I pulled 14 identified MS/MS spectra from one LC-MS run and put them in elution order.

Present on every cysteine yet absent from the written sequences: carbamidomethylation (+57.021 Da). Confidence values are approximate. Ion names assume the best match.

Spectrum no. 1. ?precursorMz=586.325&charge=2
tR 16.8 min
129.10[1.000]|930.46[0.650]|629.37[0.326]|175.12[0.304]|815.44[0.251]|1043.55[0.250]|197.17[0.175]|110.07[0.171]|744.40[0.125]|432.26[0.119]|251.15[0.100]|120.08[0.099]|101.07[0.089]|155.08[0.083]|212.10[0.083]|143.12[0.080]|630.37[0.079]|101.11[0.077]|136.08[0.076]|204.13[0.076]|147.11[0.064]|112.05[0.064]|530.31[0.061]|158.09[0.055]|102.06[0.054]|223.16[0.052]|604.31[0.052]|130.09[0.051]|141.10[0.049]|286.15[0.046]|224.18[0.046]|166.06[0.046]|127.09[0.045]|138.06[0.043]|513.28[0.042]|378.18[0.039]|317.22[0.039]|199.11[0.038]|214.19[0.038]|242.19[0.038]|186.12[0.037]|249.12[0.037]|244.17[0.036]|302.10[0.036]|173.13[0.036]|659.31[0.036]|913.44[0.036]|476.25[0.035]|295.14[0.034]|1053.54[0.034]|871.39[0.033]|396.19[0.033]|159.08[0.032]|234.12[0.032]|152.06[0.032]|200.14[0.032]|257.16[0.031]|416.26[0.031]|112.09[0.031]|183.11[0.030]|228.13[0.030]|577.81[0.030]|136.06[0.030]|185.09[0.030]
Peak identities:
ion	m/z
y1	175.12
y3	416.26
y4	530.31
y5	629.37
y6	744.40
y7	815.44
y8	930.46
y9	1043.55
b2	242.19
y1-17	158.09
y2-17	286.15
y4-17	513.28
y8-17	913.44
b2-18	224.18
a1	101.11
a2	214.19
parent-17^2	577.81
internal-NL-28	200.14
internal-NL	228.13
internal-DAD	302.10
Q immonium	101.07
R-17 immonium	112.09
Call: KIDADVNLQR
Match probability: 99%
Monoisotopic mass: 1170.6357 Da; Bonds covered: 8 of 9; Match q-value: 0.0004

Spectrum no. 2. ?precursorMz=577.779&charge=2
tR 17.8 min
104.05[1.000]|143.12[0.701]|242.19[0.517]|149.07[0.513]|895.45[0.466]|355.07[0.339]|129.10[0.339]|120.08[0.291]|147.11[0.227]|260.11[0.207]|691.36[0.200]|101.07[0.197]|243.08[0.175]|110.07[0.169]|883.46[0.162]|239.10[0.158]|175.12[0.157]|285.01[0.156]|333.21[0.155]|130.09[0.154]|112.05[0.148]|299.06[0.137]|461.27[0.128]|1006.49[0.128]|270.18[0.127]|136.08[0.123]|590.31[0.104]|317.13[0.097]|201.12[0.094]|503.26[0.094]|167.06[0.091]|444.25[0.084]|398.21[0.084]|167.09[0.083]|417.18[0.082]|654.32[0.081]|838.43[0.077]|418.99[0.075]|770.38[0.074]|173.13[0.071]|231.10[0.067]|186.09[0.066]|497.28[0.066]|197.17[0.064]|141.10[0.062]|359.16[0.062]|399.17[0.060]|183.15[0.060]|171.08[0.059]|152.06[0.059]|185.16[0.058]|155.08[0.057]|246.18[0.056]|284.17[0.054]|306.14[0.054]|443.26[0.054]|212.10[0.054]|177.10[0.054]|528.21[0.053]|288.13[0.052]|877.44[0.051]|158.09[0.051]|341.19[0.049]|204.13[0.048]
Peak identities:
ion	m/z
y1	147.11
y2	246.18
y3	333.21
y4	461.27
y5	590.31
y6	691.36
y7	838.43
y8	895.45
b2	260.11
b3	317.13
y1-18	129.10
y1-17	130.09
y4-18	443.26
y4-17	444.25
y8-18	877.44
y9-17	1006.49
y9-18^2	503.26
b2-17	243.08
internal-GFT-18	288.13
internal-GFT	306.14
internal-TEQ	359.16
Q immonium	101.07
M immonium	104.05
F immonium	120.08
Call: MQGFTEQSVK
Match probability: 99%
Monoisotopic mass: 1153.5438 Da; Bonds covered: 8 of 9; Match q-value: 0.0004

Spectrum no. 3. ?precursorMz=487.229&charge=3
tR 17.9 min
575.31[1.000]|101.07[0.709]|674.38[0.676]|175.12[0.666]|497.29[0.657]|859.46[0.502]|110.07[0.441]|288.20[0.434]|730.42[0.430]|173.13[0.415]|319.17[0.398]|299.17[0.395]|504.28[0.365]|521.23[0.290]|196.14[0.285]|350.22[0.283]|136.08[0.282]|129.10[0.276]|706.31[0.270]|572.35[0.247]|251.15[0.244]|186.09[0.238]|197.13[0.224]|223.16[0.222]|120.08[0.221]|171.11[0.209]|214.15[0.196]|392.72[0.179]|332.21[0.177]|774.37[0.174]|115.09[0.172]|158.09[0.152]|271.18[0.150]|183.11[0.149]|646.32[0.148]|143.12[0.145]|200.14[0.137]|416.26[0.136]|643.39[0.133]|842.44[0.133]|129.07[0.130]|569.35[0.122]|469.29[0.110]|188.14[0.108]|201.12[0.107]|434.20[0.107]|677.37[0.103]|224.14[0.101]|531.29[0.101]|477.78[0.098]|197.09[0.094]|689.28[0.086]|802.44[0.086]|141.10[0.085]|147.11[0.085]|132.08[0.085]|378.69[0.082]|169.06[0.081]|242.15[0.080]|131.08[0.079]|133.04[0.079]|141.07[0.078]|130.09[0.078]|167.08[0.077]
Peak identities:
ion	m/z
y1	175.12
y3	319.17
y4	434.20
y5	521.23
y7	706.31
b2	251.15
b3	350.22
b4	497.29
y1-17	158.09
y7-17	689.28
b3-18	332.21
a2	223.16
a4	469.29
Q immonium	101.07
H immonium	110.07
F immonium	120.08
C(cam) immonium	133.04
Call: HIVFPCGQSDSGR
Match probability: 99%
Monoisotopic mass: 1458.6674 Da; Bonds covered: 8 of 12; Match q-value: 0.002
Apparently also in the isolation window: QLSAGVIQR (2+), giving b2 242.15, y3 416.26, y5 572.35, y6 643.39, y7 730.42

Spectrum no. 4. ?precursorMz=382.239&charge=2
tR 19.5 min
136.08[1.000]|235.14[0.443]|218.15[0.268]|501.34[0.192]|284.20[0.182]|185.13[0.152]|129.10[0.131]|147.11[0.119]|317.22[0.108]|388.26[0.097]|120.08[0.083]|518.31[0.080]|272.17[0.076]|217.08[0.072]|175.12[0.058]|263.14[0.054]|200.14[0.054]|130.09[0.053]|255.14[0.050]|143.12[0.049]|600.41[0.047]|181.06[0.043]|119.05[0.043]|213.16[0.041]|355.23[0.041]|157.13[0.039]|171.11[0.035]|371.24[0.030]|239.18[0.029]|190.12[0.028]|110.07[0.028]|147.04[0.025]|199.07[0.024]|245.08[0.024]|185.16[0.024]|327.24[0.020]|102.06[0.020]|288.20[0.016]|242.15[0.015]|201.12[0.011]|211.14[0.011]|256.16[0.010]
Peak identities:
ion	m/z
y1	147.11
y2	218.15
y3	317.22
y4	388.26
y5	501.34
y6	600.41
b2	263.14
y1-18	129.10
y1-17	130.09
y2-18	200.14
y2-17	201.12
a2	235.14
internal-AV-28	143.12
internal-LA-28	157.13
internal-AV	171.11
internal-LA	185.13
internal-VL-28	185.16
internal-VL	213.16
internal-AVA	242.15
internal-VLA	284.20
internal-LAVA	355.23
Y immonium	136.08
Call: YVLAVAK
Match probability: 99%
Monoisotopic mass: 762.4640 Da; Bonds covered: 6 of 6; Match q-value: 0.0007

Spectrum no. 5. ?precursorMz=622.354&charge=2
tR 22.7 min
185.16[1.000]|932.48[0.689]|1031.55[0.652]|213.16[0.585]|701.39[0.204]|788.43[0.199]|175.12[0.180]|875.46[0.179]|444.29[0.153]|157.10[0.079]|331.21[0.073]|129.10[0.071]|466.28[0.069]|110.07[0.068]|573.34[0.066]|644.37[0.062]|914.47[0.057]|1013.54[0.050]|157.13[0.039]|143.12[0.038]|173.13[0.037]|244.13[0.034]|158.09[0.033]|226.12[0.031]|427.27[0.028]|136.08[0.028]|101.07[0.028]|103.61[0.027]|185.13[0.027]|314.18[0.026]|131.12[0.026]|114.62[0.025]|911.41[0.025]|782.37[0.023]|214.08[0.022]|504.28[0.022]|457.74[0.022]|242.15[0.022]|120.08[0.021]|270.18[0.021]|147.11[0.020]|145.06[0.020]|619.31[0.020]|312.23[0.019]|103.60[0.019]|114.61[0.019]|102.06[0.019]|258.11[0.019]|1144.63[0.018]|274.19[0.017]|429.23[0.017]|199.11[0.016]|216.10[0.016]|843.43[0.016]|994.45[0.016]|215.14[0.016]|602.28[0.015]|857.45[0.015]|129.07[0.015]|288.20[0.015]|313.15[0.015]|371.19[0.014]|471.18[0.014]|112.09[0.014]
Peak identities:
ion	m/z
y1	175.12
y2	274.19
y3	331.21
y4	444.29
y5	573.34
y6	644.37
y7	701.39
y8	788.43
y9	875.46
y10	932.48
y11	1031.55
y12	1144.63
b2	213.16
b3	312.23
y1-17	158.09
y3-17	314.18
y4-17	427.27
y9-18	857.45
y9-18^2	429.23
y10-18	914.47
y10-18^2	457.74
y11-18	1013.54
a2	185.16
internal-GA-28	101.07
internal-GA	129.07
internal-VG-28	129.10
internal-GS	145.06
internal-VG	157.10
internal-SGA	216.10
internal-VGS-18	226.12
internal-VGS	244.13
internal-GAE	258.11
internal-IVG	270.18
internal-GAEL	371.19
E immonium	102.06
R-17 immonium	112.09
Call: VIVGSSGAELGVR
Match probability: 99%
Monoisotopic mass: 1242.6932 Da; Bonds covered: 12 of 12; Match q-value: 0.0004

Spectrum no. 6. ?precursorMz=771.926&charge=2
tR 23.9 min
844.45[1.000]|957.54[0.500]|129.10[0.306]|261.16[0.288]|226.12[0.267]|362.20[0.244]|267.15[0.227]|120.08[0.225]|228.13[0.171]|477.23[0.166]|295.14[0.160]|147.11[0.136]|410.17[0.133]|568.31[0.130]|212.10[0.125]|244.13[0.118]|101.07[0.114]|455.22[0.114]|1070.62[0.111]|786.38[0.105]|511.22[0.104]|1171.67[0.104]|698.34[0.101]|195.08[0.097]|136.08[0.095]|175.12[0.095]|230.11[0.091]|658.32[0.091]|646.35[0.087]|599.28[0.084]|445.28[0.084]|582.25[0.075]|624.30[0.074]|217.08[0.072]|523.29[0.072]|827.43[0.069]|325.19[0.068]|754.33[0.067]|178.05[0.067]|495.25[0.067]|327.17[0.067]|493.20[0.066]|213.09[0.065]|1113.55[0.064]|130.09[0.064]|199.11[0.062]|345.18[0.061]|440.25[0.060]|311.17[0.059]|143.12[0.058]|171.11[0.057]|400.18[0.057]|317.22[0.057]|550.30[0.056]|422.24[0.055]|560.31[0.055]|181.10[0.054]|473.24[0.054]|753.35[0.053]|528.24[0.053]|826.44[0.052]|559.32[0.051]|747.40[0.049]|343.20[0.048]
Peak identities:
ion	m/z
y1	147.11
y3	317.22
y5	445.28
y6	559.32
y7	646.35
y8	747.40
y9	844.45
y10	957.54
y11	1070.62
y12	1171.67
b3	244.13
b5	473.24
y1-18	129.10
y1-17	130.09
y9-18	826.44
y9-17	827.43
b3-18	226.12
b5-18	455.22
b6-18	568.31
internal-QTI-18	325.19
internal-QTI	343.20
internal-PTSN	400.18
internal-PTSNGA	528.24
Q immonium	101.07
Call: GSVQTILPTSNGAAVK
Match probability: 99%
Monoisotopic mass: 1541.8413 Da; Bonds covered: 11 of 15; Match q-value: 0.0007

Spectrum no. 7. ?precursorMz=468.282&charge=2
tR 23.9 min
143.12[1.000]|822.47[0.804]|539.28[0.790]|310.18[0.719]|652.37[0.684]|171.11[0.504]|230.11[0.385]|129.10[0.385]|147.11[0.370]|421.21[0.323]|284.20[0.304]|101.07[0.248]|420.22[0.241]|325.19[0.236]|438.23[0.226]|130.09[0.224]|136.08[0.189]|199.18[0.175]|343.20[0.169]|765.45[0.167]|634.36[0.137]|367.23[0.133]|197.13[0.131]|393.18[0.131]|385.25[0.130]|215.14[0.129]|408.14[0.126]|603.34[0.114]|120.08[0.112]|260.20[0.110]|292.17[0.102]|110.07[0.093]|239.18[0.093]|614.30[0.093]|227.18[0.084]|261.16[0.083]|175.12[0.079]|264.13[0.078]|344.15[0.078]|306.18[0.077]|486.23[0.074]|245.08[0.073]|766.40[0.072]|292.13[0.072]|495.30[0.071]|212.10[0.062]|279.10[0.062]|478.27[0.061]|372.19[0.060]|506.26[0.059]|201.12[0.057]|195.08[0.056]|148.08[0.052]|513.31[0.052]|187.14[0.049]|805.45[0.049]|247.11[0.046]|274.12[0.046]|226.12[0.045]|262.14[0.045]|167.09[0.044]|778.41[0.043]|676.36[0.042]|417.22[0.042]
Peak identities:
ion	m/z
y1	147.11
y2	310.18
y3	438.23
y4	539.28
y5	652.37
y6	765.45
y7	822.47
b2	171.11
b3	284.20
y1-18	129.10
y1-17	130.09
y2-18	292.17
y3-18	420.22
y3-17	421.21
y5-18	634.36
y7-17	805.45
a2	143.12
internal-LT-28	187.14
internal-LT-18	197.13
internal-IL-28	199.18
internal-TQ-18	212.10
internal-LT	215.14
internal-IL	227.18
internal-TQ	230.11
internal-QY-28	264.13
internal-QY	292.13
internal-LTQ-18	325.19
internal-LTQ	343.20
internal-GILT	385.25
internal-TQY	393.18
internal-LTQY	506.26
Q immonium	101.07
Y immonium	136.08
Call: IGILTQYK
Match probability: 99%
Monoisotopic mass: 934.5488 Da; Bonds covered: 7 of 7; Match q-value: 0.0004

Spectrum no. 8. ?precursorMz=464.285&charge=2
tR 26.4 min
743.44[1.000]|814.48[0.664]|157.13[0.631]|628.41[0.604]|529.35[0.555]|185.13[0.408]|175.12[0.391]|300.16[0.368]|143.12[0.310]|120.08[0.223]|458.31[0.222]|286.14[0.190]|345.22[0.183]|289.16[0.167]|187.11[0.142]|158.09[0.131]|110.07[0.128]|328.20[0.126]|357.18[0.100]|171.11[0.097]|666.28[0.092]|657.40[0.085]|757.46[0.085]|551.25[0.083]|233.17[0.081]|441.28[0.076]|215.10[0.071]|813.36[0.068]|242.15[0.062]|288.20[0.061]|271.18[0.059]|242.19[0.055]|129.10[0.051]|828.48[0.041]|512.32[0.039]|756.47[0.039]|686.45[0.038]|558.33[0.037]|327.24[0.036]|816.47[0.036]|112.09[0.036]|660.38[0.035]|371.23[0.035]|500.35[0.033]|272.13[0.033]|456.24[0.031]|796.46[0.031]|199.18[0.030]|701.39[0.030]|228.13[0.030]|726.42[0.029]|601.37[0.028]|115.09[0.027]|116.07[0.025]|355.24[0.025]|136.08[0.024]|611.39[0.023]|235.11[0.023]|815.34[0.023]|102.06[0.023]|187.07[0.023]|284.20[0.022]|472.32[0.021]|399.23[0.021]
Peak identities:
ion	m/z
y1	175.12
y2	288.20
y3	345.22
y4	458.31
y5	529.35
y6	628.41
y7	743.44
y8	814.48
b2	185.13
b3	300.16
y1-17	158.09
y2-17	271.18
y3-17	328.20
y4-17	441.28
y5-17	512.32
y6-17	611.39
y7-17	726.42
a2	157.13
internal-VA-28	143.12
internal-VA	171.11
internal-AD	187.07
internal-DV-28	187.11
internal-DV	215.10
internal-ALG	242.15
internal-VAL	284.20
internal-ADV	286.14
internal-ALGL	355.24
internal-ADVA	357.18
R-17 immonium	112.09
Call: IADVALGLR
Match probability: 99%
Monoisotopic mass: 926.5549 Da; Bonds covered: 8 of 8; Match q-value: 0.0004

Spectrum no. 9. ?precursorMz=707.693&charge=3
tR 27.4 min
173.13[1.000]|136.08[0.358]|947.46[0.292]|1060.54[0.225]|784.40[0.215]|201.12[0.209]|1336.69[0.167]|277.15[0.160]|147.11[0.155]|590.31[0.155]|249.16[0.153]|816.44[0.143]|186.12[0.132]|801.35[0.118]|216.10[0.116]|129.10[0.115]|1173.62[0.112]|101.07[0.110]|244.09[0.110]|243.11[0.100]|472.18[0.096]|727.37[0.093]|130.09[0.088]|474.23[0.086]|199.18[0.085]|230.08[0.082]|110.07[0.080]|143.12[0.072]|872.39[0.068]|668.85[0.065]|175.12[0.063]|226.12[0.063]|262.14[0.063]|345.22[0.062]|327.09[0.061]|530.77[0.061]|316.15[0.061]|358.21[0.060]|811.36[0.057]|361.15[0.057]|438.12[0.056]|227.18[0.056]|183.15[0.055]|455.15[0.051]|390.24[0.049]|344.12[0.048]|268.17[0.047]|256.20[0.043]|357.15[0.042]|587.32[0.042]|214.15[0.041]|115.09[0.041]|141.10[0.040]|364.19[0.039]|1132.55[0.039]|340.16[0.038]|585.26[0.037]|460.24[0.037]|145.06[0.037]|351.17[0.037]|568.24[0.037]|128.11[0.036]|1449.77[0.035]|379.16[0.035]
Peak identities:
ion	m/z
y1	147.11
y6	590.31
y7	727.37
y7^2	364.19
y8	784.40
y9	947.46
y9^2	474.23
y10	1060.54
y10^2	530.77
y11	1173.62
y11^2	587.32
y12	1336.69
y12^2	668.85
y13	1449.77
b2	201.12
b3	316.15
y1-18	129.10
y1-17	130.09
a2	173.13
internal-II-28	199.18
internal-II	227.18
internal-DN	230.08
internal-NQ	243.11
internal-GGE	244.09
internal-IY-28	249.16
internal-IY	277.15
internal-DNN	344.12
internal-NNQ	357.15
internal-IYI	390.24
internal-DNNQ	472.18
Q immonium	101.07
H immonium	110.07
Y immonium	136.08
Call: SLDNNQIYIIYGHGGETVK
Match probability: 99%
Monoisotopic mass: 2120.0538 Da; Bonds covered: 11 of 18; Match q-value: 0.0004

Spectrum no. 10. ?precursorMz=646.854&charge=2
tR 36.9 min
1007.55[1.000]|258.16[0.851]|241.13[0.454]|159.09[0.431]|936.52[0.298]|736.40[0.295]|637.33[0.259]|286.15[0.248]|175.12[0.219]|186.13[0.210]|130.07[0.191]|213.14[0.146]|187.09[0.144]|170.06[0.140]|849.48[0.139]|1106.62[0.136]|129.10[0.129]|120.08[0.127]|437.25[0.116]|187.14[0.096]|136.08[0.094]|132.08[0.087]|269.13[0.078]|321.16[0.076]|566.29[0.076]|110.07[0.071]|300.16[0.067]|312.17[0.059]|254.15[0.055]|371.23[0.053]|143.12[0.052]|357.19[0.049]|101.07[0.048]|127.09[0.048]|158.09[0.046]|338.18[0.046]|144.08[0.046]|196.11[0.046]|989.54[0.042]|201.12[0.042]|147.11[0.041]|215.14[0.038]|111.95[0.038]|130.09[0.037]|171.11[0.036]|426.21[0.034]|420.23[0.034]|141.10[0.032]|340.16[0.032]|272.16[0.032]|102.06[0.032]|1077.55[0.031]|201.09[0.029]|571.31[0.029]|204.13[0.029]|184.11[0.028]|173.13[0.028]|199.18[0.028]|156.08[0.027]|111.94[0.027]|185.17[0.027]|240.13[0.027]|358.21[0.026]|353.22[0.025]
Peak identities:
ion	m/z
y1	175.12
y2	338.18
y3	437.25
y4	566.29
y5	637.33
y6	736.40
y7	849.48
y8	936.52
y9	1007.55
y10	1106.62
b2	286.15
b3	357.19
y1-17	158.09
y2-17	321.16
y3-17	420.23
y9-18	989.54
b4-18	426.21
a2	258.16
internal-VA-28	143.12
internal-VA	171.11
internal-SL-28	173.13
internal-AE	201.09
internal-SL	201.12
internal-ASL-18	254.15
internal-ASL	272.16
internal-VAE	300.16
internal-VASL	371.23
E immonium	102.06
Y immonium	136.08
W immonium	159.09
Call: WVASLVAEVYR
Match probability: 99%
Monoisotopic mass: 1291.6925 Da; Bonds covered: 10 of 10; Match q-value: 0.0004

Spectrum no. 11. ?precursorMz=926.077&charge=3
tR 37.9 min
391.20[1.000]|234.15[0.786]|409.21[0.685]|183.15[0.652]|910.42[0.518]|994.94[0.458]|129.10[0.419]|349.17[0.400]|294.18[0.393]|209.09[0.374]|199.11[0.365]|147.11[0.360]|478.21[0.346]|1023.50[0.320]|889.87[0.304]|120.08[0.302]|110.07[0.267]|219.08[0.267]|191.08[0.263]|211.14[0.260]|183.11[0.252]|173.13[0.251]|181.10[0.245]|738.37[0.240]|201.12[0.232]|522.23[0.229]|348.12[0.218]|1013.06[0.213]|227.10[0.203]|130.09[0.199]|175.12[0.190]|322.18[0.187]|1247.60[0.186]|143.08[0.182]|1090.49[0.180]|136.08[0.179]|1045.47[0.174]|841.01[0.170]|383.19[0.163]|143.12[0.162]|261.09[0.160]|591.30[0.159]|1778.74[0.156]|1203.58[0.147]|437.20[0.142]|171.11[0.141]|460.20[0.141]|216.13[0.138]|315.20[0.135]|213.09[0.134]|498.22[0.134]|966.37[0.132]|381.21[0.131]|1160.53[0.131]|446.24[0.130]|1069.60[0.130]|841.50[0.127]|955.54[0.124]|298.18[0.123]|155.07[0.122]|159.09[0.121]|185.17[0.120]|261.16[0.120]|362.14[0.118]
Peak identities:
ion	m/z
y1	147.11
y2	234.15
y3	349.17
y4	478.21
y5	591.30
y6	738.37
y8	910.42
y9	1023.50
y11	1247.60
y16	1778.74
y16^2	889.87
y18^2	994.94
y19^2	1045.47
b2	227.10
y1-18	129.10
y1-17	130.09
y2-18	216.13
y4-18	460.20
b2-18	209.09
b3-18	322.18
b4-18	409.21
a2	199.11
internal-IG-28	143.12
internal-IG	171.11
internal-IS-28	173.13
internal-IS-18	183.11
internal-PI-28	183.15
internal-SM-28	191.08
internal-IS	201.12
internal-PI	211.14
internal-SM	219.08
internal-ME	261.09
internal-FI	261.16
internal-PIS	298.18
internal-SME	348.12
internal-MET	362.14
internal-PIGD	383.19
internal-PIGDD	498.22
H immonium	110.07
F immonium	120.08
Call: EPISMETPIGDDEDSHLGDFIEDSK
Match probability: 99%
Monoisotopic mass: 2775.2069 Da; Bonds covered: 13 of 24; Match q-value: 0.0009

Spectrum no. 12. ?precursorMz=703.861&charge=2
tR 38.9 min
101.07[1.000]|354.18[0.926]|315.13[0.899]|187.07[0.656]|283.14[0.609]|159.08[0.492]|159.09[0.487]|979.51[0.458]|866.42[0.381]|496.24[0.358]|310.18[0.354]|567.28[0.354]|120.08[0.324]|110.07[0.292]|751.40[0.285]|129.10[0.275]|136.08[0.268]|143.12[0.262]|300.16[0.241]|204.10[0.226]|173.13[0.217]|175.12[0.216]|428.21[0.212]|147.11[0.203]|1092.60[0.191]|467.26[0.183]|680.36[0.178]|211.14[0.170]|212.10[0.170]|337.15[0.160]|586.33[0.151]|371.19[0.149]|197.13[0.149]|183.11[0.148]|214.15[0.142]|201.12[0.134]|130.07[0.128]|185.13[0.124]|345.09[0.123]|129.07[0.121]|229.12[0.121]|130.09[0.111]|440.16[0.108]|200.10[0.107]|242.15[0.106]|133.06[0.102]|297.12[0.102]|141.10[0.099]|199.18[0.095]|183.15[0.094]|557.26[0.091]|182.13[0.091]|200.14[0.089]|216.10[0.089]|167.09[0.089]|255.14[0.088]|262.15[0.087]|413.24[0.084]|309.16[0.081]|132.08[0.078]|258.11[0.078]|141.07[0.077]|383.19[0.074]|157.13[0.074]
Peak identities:
ion	m/z
y1	147.11
y2	310.18
y4	496.24
y5	567.28
y6	680.36
y7	751.40
y8	866.42
y9	979.51
y10	1092.60
b2	187.07
b3	315.13
b4	428.21
y1-18	129.10
y1-17	130.09
b3-18	297.12
a2	159.08
internal-LAG	242.15
internal-AGE	258.11
internal-IDA	300.16
internal-DALA	371.19
internal-IIDA	413.24
Q immonium	101.07
Y immonium	136.08
Call: DAQIIDALAGEYK
Match probability: 99%
Monoisotopic mass: 1405.7089 Da; Bonds covered: 10 of 12; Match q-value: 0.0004

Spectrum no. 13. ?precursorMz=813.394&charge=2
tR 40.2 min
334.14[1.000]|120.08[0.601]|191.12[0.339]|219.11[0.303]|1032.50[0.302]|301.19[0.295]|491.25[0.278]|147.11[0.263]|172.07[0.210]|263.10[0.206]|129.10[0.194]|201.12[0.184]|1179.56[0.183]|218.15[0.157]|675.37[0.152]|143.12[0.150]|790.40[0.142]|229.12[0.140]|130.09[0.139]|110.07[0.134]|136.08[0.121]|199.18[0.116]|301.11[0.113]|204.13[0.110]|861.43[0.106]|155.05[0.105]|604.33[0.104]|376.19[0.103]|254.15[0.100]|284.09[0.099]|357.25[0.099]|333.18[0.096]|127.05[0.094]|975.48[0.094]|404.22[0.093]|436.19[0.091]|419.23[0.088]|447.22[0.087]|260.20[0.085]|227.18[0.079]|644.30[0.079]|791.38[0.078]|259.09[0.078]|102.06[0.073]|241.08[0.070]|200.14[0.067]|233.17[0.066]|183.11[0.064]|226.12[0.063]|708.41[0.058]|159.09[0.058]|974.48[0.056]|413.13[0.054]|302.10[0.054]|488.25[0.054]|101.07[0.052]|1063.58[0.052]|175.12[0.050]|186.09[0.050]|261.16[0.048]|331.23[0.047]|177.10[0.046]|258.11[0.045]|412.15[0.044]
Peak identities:
ion	m/z
y1	147.11
y2	218.15
y3	333.18
y4	404.22
y5	491.25
y6	604.33
y7	675.37
y8	790.40
y9	861.43
y10	975.48
y11	1032.50
y12	1179.56
b2	219.11
b3	334.14
b4	447.22
y1-18	129.10
y1-17	130.09
y2-18	200.14
y2-17	201.12
a2	191.12
a4	419.23
internal-GN	172.07
internal-NA	186.09
internal-DL	229.12
internal-LF-28	233.17
internal-ADA	258.11
internal-LF	261.16
internal-FD	263.10
internal-NAD	301.11
internal-FDL	376.19
F immonium	120.08
Call: AFDLFGNADALSADAK
Match probability: 99%
Monoisotopic mass: 1624.7733 Da; Bonds covered: 14 of 15; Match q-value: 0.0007

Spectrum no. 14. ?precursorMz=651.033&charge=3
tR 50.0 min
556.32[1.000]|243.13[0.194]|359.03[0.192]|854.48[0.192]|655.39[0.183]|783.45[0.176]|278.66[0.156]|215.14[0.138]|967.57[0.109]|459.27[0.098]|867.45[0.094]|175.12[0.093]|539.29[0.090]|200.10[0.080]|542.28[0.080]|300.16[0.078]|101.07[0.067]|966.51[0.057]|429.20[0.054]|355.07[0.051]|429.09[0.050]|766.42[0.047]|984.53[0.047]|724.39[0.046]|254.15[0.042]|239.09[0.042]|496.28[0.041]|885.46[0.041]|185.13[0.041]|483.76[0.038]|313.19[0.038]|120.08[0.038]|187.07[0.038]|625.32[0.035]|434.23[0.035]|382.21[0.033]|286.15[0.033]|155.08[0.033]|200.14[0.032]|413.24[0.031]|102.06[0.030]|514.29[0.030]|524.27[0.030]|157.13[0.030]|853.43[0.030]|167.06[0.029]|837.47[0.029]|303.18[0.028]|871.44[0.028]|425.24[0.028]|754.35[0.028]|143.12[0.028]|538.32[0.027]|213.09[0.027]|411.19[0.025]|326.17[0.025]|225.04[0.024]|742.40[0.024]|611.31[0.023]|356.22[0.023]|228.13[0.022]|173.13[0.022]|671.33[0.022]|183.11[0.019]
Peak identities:
ion	m/z
y1	175.12
y2	303.18
y4	459.27
y5	556.32
y5^2	278.66
y6	655.39
y7	783.45
y8	854.48
y9	967.57
b2	243.13
b3	356.22
b4	413.24
b5	542.28
b8	885.46
b9	984.53
y2-17	286.15
y5-17	539.29
y7-17	766.42
b5-18	524.27
b8-18	867.45
b9-18	966.51
a2	215.14
a5	514.29
internal-PG	155.08
internal-LA-28	157.13
internal-LA	185.13
internal-GE	187.07
internal-AQ	200.10
internal-QV-28	200.14
internal-QV	228.13
internal-VPG	254.15
internal-ELG	300.16
internal-LAQ	313.19
internal-QVPG	382.21
internal-ELGE	429.20
Q immonium	101.07
E immonium	102.06
Call: IELGEIETVLAQVPGVQR
Match probability: 99%
Monoisotopic mass: 1950.0786 Da; Bonds covered: 13 of 17; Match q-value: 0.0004

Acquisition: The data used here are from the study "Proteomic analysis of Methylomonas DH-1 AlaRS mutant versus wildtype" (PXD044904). The sample material stems from Methylomonas sp. Sample details: strain: DH-1; material: cells; medium: nitrate mineral salts medium with 20% methane. Digestion protease: trypsin. Spectra from Q Exactive Plus, fragmentation method HCD.